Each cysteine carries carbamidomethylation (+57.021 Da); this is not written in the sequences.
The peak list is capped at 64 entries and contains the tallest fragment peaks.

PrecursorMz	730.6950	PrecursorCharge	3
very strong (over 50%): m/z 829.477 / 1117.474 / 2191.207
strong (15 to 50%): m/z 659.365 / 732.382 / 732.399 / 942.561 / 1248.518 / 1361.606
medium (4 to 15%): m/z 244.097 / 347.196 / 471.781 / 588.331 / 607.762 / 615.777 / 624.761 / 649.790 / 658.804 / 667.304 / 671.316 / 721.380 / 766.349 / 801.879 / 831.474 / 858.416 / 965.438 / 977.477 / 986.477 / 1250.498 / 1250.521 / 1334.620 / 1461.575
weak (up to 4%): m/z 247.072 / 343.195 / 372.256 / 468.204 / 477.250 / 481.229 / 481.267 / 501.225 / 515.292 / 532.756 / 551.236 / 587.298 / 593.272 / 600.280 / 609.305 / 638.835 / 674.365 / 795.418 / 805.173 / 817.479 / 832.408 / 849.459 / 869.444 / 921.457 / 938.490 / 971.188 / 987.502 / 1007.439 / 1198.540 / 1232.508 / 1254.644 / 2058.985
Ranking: {"STDHPK(hib)YSDMIVAAIQAEK": "long shot"}
Precursor neutral mass: 2189.063 Da
What each peak is: 829.477 = y8+, 1117.474 = b9+, 1361.606 = b11+, 659.365 = y6+, 1248.518 = b10+, 942.561 = y9+, 624.761 = b10++, 588.331 = y5+, 471.781 = y9++, 766.349 = b13++, 858.416 = b15++, 801.879 = b14++, 347.196 = y3+, 247.072 = int. DM

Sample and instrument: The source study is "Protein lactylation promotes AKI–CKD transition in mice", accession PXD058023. Sample origin: Mus musculus. Sample conditions: material: kidney. enzyme=trypsin. Spectra were acquired on timsTOF Pro. The software merged each recognised isotope cluster into one peak at charge 1.